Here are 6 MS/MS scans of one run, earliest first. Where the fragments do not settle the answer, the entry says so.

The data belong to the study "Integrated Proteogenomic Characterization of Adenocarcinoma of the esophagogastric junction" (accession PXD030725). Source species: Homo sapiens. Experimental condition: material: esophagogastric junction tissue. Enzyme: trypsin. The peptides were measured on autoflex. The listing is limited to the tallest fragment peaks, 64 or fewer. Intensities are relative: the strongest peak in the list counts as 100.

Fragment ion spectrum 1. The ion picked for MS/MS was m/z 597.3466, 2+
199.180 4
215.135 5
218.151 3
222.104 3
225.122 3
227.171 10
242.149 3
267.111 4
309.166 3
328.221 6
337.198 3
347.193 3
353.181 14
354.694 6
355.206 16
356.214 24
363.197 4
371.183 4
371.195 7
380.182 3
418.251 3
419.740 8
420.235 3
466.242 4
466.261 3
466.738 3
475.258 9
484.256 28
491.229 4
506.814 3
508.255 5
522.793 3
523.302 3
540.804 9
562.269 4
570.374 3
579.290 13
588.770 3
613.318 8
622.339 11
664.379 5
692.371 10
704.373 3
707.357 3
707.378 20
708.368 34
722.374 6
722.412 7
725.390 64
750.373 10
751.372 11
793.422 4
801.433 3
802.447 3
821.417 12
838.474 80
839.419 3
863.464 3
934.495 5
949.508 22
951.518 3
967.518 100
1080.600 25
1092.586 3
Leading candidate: none found

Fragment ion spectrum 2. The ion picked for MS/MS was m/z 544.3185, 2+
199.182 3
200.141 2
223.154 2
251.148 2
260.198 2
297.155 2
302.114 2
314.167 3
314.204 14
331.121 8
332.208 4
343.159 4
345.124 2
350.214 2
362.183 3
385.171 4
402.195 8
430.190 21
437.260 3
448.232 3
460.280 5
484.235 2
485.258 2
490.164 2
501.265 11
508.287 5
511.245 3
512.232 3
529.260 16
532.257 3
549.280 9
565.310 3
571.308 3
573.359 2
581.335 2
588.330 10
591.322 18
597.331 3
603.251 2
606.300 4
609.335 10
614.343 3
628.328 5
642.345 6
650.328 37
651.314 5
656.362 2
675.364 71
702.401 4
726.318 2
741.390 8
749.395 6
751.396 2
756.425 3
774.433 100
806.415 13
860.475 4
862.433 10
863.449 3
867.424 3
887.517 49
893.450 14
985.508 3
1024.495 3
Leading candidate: no reliable match

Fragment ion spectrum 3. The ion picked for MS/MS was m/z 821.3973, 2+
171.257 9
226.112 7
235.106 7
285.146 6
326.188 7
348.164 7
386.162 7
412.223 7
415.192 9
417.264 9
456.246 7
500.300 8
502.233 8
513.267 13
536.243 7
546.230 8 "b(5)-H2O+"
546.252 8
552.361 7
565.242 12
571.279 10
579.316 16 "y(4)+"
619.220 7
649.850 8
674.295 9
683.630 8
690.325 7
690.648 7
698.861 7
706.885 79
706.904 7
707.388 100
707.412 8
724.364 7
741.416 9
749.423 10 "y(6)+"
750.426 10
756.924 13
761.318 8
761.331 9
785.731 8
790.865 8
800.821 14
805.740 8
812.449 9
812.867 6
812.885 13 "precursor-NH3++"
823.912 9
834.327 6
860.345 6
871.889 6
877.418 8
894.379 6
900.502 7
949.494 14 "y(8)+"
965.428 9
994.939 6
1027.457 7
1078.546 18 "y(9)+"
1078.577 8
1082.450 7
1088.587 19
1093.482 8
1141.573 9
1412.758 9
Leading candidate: GQNTYEEAAVYIQR (toss-up, 60%) or something unlisted (toss-up, 40%)

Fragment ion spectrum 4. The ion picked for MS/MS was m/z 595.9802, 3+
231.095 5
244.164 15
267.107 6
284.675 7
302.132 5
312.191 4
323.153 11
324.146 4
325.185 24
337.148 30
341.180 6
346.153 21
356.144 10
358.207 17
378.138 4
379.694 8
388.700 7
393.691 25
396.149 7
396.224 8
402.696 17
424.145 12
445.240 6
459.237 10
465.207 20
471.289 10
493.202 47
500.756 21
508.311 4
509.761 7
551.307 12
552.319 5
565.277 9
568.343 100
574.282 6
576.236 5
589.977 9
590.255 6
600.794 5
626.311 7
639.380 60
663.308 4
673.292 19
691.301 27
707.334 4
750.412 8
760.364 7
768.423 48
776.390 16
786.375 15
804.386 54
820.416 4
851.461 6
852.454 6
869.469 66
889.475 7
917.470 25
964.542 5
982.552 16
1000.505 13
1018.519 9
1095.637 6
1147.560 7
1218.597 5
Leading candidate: not identified

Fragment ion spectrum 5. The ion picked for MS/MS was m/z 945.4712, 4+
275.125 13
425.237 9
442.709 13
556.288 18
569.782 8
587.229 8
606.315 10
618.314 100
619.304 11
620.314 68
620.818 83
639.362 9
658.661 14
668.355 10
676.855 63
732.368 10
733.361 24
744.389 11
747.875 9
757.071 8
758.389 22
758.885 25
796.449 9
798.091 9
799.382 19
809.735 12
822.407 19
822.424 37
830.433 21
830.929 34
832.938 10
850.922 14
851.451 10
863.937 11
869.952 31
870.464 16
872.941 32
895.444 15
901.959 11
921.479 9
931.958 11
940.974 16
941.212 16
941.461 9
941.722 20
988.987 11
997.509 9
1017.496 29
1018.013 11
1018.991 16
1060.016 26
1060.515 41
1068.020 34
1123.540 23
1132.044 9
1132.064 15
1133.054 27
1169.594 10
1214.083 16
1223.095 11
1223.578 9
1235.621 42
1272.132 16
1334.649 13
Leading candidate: not identified

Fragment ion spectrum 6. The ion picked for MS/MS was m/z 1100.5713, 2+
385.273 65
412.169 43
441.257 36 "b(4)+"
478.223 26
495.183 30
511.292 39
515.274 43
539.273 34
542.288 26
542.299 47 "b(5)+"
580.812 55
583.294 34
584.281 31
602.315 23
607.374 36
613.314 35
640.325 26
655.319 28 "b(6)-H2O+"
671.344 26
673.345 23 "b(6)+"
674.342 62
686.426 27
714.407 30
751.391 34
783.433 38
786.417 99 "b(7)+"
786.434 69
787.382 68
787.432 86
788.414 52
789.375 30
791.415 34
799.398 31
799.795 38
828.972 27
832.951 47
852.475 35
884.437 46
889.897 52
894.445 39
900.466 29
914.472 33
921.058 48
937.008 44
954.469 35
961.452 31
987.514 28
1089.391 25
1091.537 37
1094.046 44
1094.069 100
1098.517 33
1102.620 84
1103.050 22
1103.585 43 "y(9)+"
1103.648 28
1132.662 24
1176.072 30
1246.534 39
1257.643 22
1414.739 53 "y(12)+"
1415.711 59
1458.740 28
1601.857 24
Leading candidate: LPVMTMIPDVDC[+57.0215]LLWAIGR (toss-up, 40%) or something unlisted (toss-up, 60%)